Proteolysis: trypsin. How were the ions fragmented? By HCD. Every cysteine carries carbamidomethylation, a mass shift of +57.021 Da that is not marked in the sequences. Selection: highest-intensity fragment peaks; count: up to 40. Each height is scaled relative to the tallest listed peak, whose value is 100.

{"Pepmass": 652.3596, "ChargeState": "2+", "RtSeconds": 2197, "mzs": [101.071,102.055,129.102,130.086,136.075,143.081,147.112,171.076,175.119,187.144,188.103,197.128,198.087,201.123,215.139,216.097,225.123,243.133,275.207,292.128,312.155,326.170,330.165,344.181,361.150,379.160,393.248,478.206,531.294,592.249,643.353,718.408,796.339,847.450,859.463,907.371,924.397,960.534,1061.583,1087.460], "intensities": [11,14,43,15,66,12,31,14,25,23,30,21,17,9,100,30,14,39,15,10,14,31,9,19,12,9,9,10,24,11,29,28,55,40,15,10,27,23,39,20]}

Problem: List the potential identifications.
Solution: ELTLENSELKK (99%)

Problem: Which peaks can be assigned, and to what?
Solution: 215.139: a2; 129.102: y1-H2O; 847.450: y7; 243.133: b2; 1061.583: y9; 326.170: b3-H2O; 147.112: y1; 643.353: parent-H2O 2+; 718.408: y6; 531.294: y9 2+; 960.534: y8; 344.181: b3; 275.207: y2; 130.086: y1-NH3; 225.123: b2-H2O; 102.055: a1; 312.155: internal SEL-H2O; 330.165: internal SEL